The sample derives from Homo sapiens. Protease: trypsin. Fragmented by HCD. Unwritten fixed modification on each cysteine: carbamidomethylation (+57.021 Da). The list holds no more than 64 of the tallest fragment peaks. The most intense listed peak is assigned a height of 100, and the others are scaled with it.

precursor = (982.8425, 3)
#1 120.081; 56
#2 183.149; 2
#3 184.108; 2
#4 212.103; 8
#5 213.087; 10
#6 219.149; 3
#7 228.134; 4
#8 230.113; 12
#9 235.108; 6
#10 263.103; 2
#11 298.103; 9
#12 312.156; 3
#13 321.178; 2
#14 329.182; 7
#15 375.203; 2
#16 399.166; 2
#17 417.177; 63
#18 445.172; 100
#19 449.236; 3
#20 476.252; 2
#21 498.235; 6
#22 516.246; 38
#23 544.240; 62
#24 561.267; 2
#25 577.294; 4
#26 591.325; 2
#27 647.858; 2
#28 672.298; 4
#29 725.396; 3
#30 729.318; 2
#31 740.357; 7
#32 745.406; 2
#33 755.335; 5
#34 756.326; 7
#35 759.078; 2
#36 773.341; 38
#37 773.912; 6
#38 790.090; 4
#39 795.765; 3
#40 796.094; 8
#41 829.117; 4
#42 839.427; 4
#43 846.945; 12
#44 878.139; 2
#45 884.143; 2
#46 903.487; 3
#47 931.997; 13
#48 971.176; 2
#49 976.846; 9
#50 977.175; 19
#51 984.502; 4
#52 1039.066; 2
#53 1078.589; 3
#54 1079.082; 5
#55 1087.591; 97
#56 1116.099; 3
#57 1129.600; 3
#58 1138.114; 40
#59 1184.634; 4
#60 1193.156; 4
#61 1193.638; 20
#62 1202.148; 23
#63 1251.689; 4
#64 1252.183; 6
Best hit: [Gln->pyro-Glu]-QADFVQTPITGIFGGHIRSVVYQQSSK
Estimated probability: 0.99
Elemental formula: C133H204N36O40 | Theoretical neutral mass: 2945.5036 Da | Error: +0.7 ppm | Backbone bonds with an ion: 15 of 26 | Species: Homo sapiens | Neutral mass: 2945.506 Da
Explained peaks:
ion	m/z
immonium F	120.081
internal QT-H2O	212.103
internal VQ	228.134
internal QT	230.113
internal DF-CO	235.108
internal DF	263.103
b3	298.103
y3	321.178
internal VQT	329.182
internal FVQ	375.203
a4	417.177
b4	445.172
y4	449.236
internal FVQT	476.252
a5	516.246
b5	544.240
y5	577.294
y11 2+	647.858
b6	672.298
y6	740.357
b7-H2O	755.335
b7-NH3	756.326
b7	773.341
y7	839.427
y15 2+	846.945
y16 2+	903.487
y17 2+	931.997
precursor-H2O 3+	976.846
precursor-NH3 3+	977.175
y19 2+	1039.066
y20-H2O 2+	1078.589
y20-NH3 2+	1079.082
y20 2+	1087.591
y21-NH3 2+	1129.600
y21 2+	1138.114
y22-NH3 2+	1193.638
y22 2+	1202.148